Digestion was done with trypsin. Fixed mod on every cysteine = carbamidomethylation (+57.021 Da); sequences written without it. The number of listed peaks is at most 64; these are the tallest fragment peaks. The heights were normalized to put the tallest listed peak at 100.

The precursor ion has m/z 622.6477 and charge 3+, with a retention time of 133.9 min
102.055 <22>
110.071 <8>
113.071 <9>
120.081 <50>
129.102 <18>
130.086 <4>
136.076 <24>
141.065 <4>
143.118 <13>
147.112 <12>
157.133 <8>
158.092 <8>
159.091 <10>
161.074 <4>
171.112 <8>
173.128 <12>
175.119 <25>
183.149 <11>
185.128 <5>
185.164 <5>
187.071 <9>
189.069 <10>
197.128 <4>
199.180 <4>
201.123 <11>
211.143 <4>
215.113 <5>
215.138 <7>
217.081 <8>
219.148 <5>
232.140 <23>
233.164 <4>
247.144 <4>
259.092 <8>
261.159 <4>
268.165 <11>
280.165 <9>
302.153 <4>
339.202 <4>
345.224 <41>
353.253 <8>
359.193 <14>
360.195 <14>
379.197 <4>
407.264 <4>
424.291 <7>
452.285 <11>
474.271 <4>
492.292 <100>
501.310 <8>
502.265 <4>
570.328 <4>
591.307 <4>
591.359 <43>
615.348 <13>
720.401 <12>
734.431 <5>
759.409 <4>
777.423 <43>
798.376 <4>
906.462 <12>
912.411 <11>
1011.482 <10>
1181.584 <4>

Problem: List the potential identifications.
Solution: LGPLAYSEEEGEVFLGR
Est. probability: 99%
Runners-up: none close

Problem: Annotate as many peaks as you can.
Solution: 175.119 -> y1, 232.140 -> y2, 345.224 -> y3, 492.292 -> y4, 591.359 -> y5, 720.401 -> y6, 777.423 -> y7, 906.462 -> y8, 171.112 -> b2, 268.165 -> b3, 452.285 -> b5, 615.348 -> b6, 158.092 -> y1-NH3, 215.113 -> y2-NH3, 759.409 -> y7-H2O, 143.118 -> a2, 424.291 -> a5, 157.133 -> int(LA-CO), 183.149 -> int(PL-CO), 185.128 -> int(LA), 187.071 -> int(EG), 211.143 -> int(PL), 217.081 -> int(SE), 219.148 -> int(VF-CO), 233.164 -> int(FL-CO), 247.144 -> int(VF), 259.092 -> int(EE), 261.159 -> int(FL), 339.202 -> int(GPLA), 102.055 -> immonium E, 120.081 -> immonium F, 136.076 -> immonium Y

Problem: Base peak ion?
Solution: m/z 492.292 is labelled y4, which refers to the last 4 residues (FLGR), charge 1+.